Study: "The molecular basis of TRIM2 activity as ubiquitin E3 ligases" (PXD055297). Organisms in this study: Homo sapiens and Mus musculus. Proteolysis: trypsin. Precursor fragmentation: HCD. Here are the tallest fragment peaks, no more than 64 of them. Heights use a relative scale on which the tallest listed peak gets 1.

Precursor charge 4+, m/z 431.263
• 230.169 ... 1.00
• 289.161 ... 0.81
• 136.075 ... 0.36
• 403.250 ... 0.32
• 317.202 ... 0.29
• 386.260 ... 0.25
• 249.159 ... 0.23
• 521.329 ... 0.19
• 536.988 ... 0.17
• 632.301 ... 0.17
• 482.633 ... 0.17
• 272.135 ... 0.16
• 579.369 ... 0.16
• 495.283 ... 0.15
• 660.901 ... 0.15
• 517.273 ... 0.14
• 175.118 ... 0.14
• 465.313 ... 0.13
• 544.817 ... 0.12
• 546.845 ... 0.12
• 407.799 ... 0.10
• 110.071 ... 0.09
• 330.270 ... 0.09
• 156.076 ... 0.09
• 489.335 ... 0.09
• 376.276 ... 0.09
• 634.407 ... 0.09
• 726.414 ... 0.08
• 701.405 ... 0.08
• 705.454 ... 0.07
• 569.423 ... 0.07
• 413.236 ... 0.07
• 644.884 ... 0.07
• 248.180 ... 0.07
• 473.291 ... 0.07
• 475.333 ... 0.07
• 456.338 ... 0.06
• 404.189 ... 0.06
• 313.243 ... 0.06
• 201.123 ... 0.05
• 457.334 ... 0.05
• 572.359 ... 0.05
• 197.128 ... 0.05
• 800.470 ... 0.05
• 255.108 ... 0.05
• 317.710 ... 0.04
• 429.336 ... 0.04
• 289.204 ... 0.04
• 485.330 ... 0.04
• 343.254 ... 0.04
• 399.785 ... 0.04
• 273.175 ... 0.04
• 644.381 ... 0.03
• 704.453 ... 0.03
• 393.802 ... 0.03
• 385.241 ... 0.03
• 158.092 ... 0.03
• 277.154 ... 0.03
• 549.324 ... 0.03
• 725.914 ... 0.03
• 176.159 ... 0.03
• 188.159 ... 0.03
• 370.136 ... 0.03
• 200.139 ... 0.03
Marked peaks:
ion	m/z
y(1)	175.12
y(2)	289.16
y(3)	404.19
y(4)	517.27
y(5)	632.30
y(6)(2+)	495.28
y(7)(2+)	544.82
y(8)(3+)	482.63
y(9)(3+)	536.99
b(2)	277.15
b(3)	634.41
b(3)(2+)	317.71
y(1)-NH3	158.09
y(2)-NH3	272.14
a(2)	249.16
internal VK[+229.1629]D	572.36
internal K[+229.1629]DLD	701.41
imm(Y)	136.08
tag ion	230.17
Sequence: IYK[+229.1629]VK[+229.1629]DLDNR (very high)
Calculated monoisotopic mass: 1721.0241 Da